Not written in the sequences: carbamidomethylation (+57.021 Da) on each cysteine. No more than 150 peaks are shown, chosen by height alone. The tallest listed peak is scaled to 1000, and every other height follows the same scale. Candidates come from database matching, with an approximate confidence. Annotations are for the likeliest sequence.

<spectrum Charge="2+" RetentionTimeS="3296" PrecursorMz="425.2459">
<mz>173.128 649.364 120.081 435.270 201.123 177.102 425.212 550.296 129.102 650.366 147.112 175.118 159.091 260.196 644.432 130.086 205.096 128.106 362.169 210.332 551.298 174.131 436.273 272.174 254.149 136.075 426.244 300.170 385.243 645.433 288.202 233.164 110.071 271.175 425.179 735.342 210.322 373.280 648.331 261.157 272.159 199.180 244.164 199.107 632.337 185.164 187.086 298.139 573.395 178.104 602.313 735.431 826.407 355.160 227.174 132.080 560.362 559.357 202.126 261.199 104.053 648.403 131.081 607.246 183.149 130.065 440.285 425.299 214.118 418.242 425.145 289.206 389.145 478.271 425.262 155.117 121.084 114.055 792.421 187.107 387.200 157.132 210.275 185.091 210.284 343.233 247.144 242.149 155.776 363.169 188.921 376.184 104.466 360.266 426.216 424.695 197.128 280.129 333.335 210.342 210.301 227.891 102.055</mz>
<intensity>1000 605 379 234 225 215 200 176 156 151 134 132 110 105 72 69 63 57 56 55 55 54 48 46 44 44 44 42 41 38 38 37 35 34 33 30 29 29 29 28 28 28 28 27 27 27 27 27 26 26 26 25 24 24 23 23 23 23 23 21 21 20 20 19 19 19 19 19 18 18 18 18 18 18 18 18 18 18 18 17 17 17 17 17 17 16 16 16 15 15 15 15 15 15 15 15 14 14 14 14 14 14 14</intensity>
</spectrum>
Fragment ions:
y1 +R: 175.118
y2 +I: 288.202
y3 +F: 435.270
y4 +D: 550.296
y5 +V: 649.364
b2 +SI: 201.123
y2-NH3: 271.175
y3-NH3: 418.242
y5-NH3: 632.337
a2: 173.128
int. FI-CO: 233.164
int. FI: 261.157
int. VDF: 362.169
int. DFI: 376.184
immonium F: 120.081
immonium F 13C: 121.084
a2 13C: 174.131
b2 13C: 202.126
int. VDF 13C: 363.169
y3 13C: 436.273
y4 13C: 551.298
y5 13C: 650.366
First choice: SIVDFIR, probability 0.95
Modifications: none; Chemical formula: C39H64N10O11; Calculated monoisotopic mass: 848.4756 Da; Precursor mass error: +1.9 ppm; Bonds covered: 5 of 6; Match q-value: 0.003; Precursor neutral mass: 848.477 Da; Residues the ladder does not order: S1-I2

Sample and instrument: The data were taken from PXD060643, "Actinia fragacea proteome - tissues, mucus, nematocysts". organism=Actinia fragacea. Sample conditions: material: nematocysts; extract: SDT buffer protein extract, trypsin digest. Proteolysis: trypsin. Spectrometer: Q Exactive HF.